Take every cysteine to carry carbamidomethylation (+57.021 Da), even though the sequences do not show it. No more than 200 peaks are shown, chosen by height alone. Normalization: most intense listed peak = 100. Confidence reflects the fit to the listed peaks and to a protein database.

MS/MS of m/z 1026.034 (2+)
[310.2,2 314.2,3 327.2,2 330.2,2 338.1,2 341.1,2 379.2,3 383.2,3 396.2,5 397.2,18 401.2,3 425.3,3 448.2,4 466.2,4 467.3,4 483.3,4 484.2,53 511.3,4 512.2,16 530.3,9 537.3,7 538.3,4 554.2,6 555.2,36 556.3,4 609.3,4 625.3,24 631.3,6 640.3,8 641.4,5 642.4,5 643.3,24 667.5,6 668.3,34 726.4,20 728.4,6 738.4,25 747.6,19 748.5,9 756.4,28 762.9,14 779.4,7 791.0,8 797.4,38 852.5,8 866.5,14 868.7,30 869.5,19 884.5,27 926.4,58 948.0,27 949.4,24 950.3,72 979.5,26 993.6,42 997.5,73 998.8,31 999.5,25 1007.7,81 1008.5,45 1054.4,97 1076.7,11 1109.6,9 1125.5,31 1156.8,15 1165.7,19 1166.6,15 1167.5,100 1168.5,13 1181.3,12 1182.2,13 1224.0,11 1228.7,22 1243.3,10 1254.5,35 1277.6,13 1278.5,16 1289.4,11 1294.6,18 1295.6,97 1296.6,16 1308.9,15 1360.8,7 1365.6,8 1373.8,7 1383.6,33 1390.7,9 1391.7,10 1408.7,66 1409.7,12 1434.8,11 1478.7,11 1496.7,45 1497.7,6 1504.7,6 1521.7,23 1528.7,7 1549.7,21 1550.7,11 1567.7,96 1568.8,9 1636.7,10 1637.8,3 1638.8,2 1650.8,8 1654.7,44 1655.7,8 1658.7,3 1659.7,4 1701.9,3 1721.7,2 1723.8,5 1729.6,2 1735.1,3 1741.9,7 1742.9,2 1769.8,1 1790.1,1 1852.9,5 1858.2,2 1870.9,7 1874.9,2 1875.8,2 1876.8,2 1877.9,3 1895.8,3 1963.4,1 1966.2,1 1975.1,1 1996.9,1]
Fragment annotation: 310.2 y(2); 397.2 y(3); 484.2 y(4); 555.2 y(5); 668.3 y(6); 797.4 y(7); 926.4 y(8); 1054.4 y(9); 1167.5 y(10); 1295.6 y(11); 1408.7 y(12); 1521.7 y(13); 1650.8 y(14); 330.2 b(3); 401.2 b(4); 530.3 b(5); 643.3 b(6); 756.4 b(7); 884.5 b(8); 997.5 b(9); 1125.5 b(10); 1254.5 b(11); 1383.6 b(12); 1496.7 b(13); 1567.7 b(14); 1654.7 b(15); 1741.9 b(16); 1870.9 b(17); 379.2 y(3)-H2O; 466.2 y(4)-H2O; 537.3 y(5)-H2O; 779.4 y(7)-H2O; 1277.6 y(11)-H2O; 1278.5 y(11)-NH3; 1390.7 y(12)-H2O; 1391.7 y(12)-NH3; 1504.7 y(13)-NH3; 383.2 b(4)-H2O; 512.2 b(5)-H2O; 625.3 b(6)-H2O; 738.4 b(7)-H2O; 866.5 b(8)-H2O; 979.5 b(9)-H2O; 1365.6 b(12)-H2O; 1478.7 b(13)-H2O; 1549.7 b(14)-H2O; 1636.7 b(15)-H2O; 1723.8 b(16)-H2O; 1852.9 b(17)-H2O; 728.4 a(7); 556.3 y(5) M+1; 1168.5 y(10) M+1; 1296.6 y(11) M+1; 1409.7 y(12) M+1; 1497.7 b(13) M+1; 1568.8 b(14) M+1; 1655.7 b(15) M+1; 1742.9 b(16) M+1
Top candidate: SLEAEILQLQEELASSER(+6.02) [firm, 99%]
Elemental formula: C80[13C]6H145N23O34 | Explained intensity: 63% | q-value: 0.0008 | Organism: Homo sapiens | Neutral mass: 2050.053 Da

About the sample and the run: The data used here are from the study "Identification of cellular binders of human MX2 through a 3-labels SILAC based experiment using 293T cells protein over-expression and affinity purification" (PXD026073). Biological source: Homo sapiens. Protease used: trypsin. What were the spectra measured on? LTQ Orbitrap Velos. Low-resolution MS/MS; allow 0.5 m/z on fragment masses.